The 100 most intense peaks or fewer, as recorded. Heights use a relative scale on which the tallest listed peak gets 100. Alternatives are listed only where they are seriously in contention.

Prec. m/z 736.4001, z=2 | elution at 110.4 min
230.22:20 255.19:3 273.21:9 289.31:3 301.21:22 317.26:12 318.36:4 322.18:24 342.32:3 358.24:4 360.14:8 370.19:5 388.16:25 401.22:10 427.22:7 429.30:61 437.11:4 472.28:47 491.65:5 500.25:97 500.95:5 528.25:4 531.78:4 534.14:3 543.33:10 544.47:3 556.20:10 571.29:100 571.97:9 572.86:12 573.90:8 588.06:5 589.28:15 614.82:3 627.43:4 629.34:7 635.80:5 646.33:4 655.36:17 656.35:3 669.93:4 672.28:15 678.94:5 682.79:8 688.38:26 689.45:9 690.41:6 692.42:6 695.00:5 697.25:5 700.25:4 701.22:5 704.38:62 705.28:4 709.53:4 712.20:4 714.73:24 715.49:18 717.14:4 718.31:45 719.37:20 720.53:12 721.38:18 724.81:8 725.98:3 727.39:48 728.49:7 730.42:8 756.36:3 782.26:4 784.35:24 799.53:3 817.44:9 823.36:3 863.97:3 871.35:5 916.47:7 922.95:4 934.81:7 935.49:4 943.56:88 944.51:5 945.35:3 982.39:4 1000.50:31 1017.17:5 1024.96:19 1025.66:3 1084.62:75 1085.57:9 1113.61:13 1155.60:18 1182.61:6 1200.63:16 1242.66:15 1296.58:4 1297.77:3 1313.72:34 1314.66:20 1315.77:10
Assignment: (+229.16)-SAPAVESELSPR [firm]
Formula: C60[13C]4H107N16[15N]O22
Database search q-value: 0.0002
Precursor neutral mass: 1470.786 Da
Termini: one end was not made by the enzyme
Residues the ladder does not order: P3-A4, S7-E8, P11-R12
Interpreted peaks:
1084.62 → y10
727.39 → p-H2O^2
472.28 → y4
1000.50 → b8
688.38 → y6
388.16 → b2
784.35 → b6
1155.60 → y11
655.36 → b5
1200.63 → b10
1113.61 → b9
317.26 → b1
556.20 → b4
1085.57 → y10 isotope
689.45 → y6 isotope
817.44 → y7
360.14 → a2
916.47 → y8
1182.61 → b10-H2O
370.19 → b2-H2O
627.43 → a5
528.25 → a4
255.19 → y2-NH3
289.31 → a1
656.35 → b5 isotope

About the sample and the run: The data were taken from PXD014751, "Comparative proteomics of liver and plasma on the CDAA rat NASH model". Sample source (organism): Rattus norvegicus. The sample: strain: Han Wistar (RjHan:WI); time: 12 weeks on diet; diet: CDAA and CSAA animals mixed in one TMT plex. Protease used: trypsin. Acquired on Orbitrap Fusion Lumos with CID. MS2 resolution: low (0.5 m/z tolerance).